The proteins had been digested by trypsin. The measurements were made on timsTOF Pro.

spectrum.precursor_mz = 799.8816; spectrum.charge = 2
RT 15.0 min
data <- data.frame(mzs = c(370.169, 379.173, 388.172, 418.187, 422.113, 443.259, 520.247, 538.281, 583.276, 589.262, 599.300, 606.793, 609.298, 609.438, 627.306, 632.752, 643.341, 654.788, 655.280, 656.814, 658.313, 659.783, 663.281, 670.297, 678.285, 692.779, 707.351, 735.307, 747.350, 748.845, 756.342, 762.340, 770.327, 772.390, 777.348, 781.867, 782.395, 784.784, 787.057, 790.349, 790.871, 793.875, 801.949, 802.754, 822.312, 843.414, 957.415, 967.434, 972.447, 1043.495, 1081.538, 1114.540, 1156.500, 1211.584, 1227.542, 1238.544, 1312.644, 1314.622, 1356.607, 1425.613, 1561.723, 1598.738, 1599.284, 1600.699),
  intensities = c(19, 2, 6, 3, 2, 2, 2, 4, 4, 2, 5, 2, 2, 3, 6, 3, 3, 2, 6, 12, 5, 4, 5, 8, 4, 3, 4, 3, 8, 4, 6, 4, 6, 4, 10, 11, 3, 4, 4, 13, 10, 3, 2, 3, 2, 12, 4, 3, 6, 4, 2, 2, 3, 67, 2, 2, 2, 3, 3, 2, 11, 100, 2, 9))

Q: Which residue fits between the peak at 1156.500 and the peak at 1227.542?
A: That is a gap of 71.042, so it matches alanine (A) (residue mass 71.037).

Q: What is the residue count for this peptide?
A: It has 17 residues.

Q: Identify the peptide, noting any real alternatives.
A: GGATTPAAEAEAEAQPK - 99%

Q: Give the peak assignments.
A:
1211.584 → y12
370.169 → b5-H2O
656.814 → y13 2+
843.414 → y8
790.871 → parent-H2O 2+
756.342 → b9
972.447 → y9
627.306 → b8
707.351 → y14 2+
772.390 → y7
1043.495 → y10
643.341 → y6
1156.500 → b13
1114.540 → y11
609.298 → b8-H2O
1312.644 → y13
1227.542 → b14
443.259 → y4

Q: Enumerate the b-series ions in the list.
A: b8, b9, b13 and b14.

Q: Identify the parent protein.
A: Translocation protein SEC62 (PDIGIT_LOCUS7103, A0A9W4UEV4), residues 339 to 355.